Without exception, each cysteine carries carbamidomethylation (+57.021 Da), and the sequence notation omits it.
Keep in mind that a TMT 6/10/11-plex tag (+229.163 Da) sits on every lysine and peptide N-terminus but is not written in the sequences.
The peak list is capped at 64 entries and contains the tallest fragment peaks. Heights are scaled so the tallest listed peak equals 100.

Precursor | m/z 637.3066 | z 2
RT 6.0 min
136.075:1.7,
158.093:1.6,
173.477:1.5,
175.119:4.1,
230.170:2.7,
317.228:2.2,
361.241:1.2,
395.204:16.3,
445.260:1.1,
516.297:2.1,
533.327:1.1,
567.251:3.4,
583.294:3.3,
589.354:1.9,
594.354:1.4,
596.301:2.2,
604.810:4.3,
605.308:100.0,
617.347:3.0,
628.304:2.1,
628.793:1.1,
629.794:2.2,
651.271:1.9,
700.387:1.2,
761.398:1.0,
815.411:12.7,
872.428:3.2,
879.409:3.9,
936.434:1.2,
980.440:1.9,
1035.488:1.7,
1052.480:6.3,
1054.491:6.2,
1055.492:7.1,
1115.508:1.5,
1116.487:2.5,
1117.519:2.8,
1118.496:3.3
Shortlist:
  GGTATM(+15.99)DGYR: 99%
Elemental formula: C49[13C]4H85N14[15N]O19S
Precursor mass error: +1.2 ppm
Share of listed intensity explained: 73%
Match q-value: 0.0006
Precursor neutral mass: 1272.599 Da
Order not shown by the fragments: G1-T3, M6-D7
Identified fragments: {"p-CH4SO(2+)": 605.31, "y3": 395.20, "b7-CH4SO": 815.41, "y1": 175.12, "b7": 879.41, "b8-CH4SO": 872.43, "b5": 617.35, "intact tag": 230.17, "p-H2O(2+)": 628.30, "b4": 516.30, "a5": 589.35, "immonium Y": 136.08, "y1-NH3": 158.09, "b8": 936.43, "b6-CH4SO": 700.39, "b3": 445.26, "p-NH3(2+)": 628.79}

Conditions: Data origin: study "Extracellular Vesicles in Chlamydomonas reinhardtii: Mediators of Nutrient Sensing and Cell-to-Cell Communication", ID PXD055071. The biological source of the sample is Chlamydomonas reinhardtii. Conditions of this sample: material: extracellular vesicles from culture medium. Proteins were digested with trypsin. Which instrument and fragmentation? Orbitrap Fusion and HCD.